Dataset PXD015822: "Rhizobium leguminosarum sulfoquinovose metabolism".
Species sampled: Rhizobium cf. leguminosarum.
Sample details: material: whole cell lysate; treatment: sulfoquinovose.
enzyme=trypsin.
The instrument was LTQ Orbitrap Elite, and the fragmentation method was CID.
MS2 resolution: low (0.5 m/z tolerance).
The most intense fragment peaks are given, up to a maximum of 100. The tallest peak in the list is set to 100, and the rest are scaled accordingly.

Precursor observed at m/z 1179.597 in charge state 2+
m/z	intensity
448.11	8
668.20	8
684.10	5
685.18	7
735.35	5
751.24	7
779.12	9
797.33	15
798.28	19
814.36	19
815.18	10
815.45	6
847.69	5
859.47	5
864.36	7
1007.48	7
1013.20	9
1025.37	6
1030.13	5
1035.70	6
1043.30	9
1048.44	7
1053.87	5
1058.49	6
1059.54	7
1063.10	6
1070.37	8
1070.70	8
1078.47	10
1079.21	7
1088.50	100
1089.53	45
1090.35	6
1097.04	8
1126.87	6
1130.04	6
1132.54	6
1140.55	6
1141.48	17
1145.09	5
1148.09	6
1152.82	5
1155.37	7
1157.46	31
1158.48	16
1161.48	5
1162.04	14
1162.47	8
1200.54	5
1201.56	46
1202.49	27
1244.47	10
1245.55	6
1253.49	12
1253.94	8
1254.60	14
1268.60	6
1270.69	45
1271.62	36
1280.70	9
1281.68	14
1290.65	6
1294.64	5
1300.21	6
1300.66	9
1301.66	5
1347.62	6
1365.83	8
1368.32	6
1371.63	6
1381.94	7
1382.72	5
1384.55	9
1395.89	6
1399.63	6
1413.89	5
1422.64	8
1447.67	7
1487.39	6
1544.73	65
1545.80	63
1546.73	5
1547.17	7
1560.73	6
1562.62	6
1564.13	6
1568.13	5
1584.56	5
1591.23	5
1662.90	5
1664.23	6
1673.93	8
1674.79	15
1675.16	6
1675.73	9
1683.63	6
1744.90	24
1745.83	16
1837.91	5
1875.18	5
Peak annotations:
448.11 y3
1088.50 y9
1201.56 y10
1300.66 y11
1447.67 y12
1544.73 y13
1673.93 y14
1744.90 y15
685.18 b6
814.36 b7
1058.49 b9
1157.46 b10
1270.69 b11
1078.47 y18-H2O²⁺
668.20 b6-NH3
797.33 b7-NH3
1140.55 b10-NH3
1253.49 b11-NH3
815.18 b7 isotope
1089.53 y9 isotope
1158.48 b10 isotope
1202.49 y10 isotope
1271.62 b11 isotope
1301.66 y11 isotope
1545.80 y13 isotope
1745.83 y15 isotope
Putative IDs:
* ALNWEAEPFVIPSEVLDSWR, 0.90
Cleavages seen: 8 of 19; Protein: Transketolase (tkt, A0A7Y2W4B6); Residues: 275-294; Observed mass: 2357.179 Da